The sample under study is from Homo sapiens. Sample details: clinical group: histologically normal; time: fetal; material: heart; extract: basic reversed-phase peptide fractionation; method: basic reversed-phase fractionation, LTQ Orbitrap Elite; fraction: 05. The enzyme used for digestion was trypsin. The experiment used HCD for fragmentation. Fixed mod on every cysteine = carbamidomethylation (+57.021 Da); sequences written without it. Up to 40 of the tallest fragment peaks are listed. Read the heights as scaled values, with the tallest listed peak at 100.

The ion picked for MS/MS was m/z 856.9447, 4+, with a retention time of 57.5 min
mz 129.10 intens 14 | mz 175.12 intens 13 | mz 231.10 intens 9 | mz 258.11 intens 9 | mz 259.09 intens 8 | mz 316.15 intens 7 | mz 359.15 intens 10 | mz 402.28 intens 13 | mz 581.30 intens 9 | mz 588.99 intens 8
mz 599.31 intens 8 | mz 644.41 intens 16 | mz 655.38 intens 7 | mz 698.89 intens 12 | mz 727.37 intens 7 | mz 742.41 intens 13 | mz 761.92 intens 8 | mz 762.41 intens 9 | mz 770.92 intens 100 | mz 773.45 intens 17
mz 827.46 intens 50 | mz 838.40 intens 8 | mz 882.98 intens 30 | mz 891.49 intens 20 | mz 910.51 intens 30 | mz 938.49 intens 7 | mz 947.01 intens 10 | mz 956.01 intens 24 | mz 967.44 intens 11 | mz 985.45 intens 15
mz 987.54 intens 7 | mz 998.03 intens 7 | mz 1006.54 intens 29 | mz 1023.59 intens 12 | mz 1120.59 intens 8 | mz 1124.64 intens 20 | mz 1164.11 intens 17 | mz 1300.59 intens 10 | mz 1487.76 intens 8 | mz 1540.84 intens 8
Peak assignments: 770.92 -> y14(2+), 827.46 -> y15(2+), 882.98 -> y16-NH3(2+), 910.51 -> y7, 1006.54 -> y18(2+), 956.01 -> y17(2+), 1124.64 -> y9, 891.49 -> y16(2+), 773.45 -> y6, 1164.11 -> y21(2+), 644.41 -> y5, 985.45 -> b8, 742.41 -> y13(2+), 175.12 -> y1, 402.28 -> y3, 698.89 -> y12(2+), 1023.59 -> y8, 967.44 -> b8-H2O, 1300.59 -> b11, 947.01 -> y17-H2O(2+), 359.15 -> internal TEQ, 762.41 -> y14-NH3(2+), 581.30 -> b5-H2O, 258.11 -> internal QE, 231.10 -> internal TE, 761.92 -> y14-H2O(2+), 259.09 -> internal EE, 1120.59 -> y20(2+), 1540.84 -> y14, 599.31 -> b5, 838.40 -> b7-H2O, 998.03 -> y18-NH3(2+), 316.15 -> internal ISD, 727.37 -> b6, 655.38 -> y11(2+)
Peptide candidates:
  ENKNLQEEISDLTEQLGSSGKTIHELEKVR: confident
Modifications: none; Molecular formula: C144H242N42O54; Calculated mass: 3423.7482 Da; Mass error: +0.4 ppm; Share of listed intensity explained: 93%; Bonds covered: 21 of 29; Source protein: Myosin-7 (MYH7, P12883); Observed mass: 3423.750 Da